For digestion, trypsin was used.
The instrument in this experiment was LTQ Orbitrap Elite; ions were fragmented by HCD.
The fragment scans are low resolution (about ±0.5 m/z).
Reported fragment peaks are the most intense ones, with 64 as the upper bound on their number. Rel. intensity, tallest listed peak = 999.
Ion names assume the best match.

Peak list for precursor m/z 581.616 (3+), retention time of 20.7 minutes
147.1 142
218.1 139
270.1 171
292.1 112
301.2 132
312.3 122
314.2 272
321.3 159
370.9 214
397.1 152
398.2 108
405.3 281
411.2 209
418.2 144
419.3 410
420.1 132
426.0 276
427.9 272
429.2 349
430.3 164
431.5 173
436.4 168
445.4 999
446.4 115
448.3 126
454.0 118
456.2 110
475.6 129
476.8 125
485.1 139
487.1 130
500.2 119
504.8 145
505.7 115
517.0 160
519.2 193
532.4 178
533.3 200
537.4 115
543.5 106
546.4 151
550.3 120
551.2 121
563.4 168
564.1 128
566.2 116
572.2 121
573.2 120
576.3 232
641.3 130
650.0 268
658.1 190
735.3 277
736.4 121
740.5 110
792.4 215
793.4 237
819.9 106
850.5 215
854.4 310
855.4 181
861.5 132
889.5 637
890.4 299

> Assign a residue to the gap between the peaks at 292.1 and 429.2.
A difference of 137.1 is observed; it matches histidine (H), residue mass 137.1.

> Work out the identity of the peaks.
147.1 y1; 218.1 y2; 292.1 b2; 321.3 b5^2; 370.9 b6^2; 411.2 b3-H2O; 418.2 y4; 427.9 b7^2; 429.2 b3; 445.4 y9^2; 504.8 b9^2; 519.2 y5; 641.3 b5; 658.1 y13^2; 735.3 y7; 736.4 y7 isotope; 792.4 y8; 854.4 b7; 855.4 b7 isotope; 889.5 y9; 890.4 y9 isotope

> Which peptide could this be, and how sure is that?
KYHPDVNPGDTTAEAK - 99%

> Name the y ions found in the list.
y1, y2, y4, y5, y7, y8, y9 and y13.